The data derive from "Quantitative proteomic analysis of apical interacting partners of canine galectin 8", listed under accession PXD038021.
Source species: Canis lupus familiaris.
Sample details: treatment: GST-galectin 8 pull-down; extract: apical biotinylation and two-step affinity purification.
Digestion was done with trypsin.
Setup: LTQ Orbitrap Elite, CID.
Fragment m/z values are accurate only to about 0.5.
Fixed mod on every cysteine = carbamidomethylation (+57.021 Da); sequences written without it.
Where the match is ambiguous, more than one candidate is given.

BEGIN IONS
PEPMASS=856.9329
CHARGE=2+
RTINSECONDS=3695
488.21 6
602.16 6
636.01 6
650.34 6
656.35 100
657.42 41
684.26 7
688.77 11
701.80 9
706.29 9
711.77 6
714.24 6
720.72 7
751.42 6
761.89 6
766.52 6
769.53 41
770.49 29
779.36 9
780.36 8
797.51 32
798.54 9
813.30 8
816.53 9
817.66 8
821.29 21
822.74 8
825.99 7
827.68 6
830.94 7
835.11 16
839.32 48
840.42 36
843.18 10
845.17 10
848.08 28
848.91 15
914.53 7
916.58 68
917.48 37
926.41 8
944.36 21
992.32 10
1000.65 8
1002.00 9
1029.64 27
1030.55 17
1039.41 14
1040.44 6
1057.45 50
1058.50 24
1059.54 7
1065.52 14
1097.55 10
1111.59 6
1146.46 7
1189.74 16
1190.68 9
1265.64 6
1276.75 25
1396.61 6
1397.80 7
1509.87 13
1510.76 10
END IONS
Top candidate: SGEYSCIFLPELLGK, probability 0.99
Chemical formula: C78H121N17O24S | Monoisotopic mass: 1711.8491 Da | Intensity explained: 61% | Bonds covered: 8 of 14 | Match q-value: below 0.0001 | Neutral mass: 1711.851 Da
Peak identities: 656.35 is y6, 657.42 is y6 isotope, 684.26 is b6, 751.42 is y7-H2O, 769.53 is y7, 779.36 is b7-H2O, 797.51 is b7, 798.54 is b7 isotope, 848.08 is parent-H2O++, 916.58 is y8, 917.48 is y8 isotope, 926.41 is b8-H2O, 944.36 is b8, 1029.64 is y9, 1030.55 is y9 isotope, 1039.41 is b9-H2O, 1040.44 is b9-H2O isotope, 1057.45 is b9, 1058.50 is b9 isotope, 1189.74 is y10, 1190.68 is y10 isotope, 1265.64 is b11-H2O, 1276.75 is y11, 1396.61 is b12, 1397.80 is b12 isotope, 1509.87 is b13, 1510.76 is b13 isotope